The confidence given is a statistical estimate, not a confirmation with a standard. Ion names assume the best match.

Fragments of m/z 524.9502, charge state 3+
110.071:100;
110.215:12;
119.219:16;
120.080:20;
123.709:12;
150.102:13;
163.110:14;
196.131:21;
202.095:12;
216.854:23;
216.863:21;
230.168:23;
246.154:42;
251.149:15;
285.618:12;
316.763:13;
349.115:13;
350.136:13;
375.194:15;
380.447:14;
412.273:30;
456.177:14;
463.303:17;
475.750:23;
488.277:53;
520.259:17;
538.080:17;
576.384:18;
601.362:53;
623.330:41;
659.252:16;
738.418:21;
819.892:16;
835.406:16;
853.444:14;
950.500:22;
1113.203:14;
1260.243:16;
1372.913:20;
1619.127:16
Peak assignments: y2 +AR 246.154; y3 +E 375.194; y4 +L 488.277; y5 +L 601.362; y6 +H 738.418; y7 +D 853.444; y8 +P 950.500; y8(2+) 475.750; b3 +[TMT6plex]-S[Phospho]LL 623.330; b5 +PD 835.406; b2-H3PO4 412.273; internal HL 251.149; imm. H 110.071; cleaved tag 230.168
Peptide call: [TMT6plex]-S[Phospho]LLPDHLLEAR (near certain)
Formula: C64[13C]4H115N17[15N]O22P; From protein: Oxysterol-binding protein (osbpl11, A0A8N7UVT3); Protein positions: 187-197

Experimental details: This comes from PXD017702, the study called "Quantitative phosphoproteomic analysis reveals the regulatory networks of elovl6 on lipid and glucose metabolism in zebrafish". The sample was obtained from Danio rerio. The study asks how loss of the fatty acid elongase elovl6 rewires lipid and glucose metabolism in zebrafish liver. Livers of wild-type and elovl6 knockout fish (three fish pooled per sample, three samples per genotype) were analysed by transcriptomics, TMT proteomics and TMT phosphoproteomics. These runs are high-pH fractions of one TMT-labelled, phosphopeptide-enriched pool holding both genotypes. Liver lysis in 8 M urea, trypsin digestion, TMT labelling and pooling, high-pH reverse-phase fractionation into 6 fractions, IMAC phosphopeptide enrichment; nanoLC (EASY-nLC 1000) Q Exactive Plus DDA, HCD. Recorded for this sample: material: liver; extract: IMAC phosphopeptide enrichment; tmt mix: wild type and elovl6 knockout livers. Digest: trypsin. Tandem mass spectra were obtained on Q Exactive Plus by means of HCD fragmentation.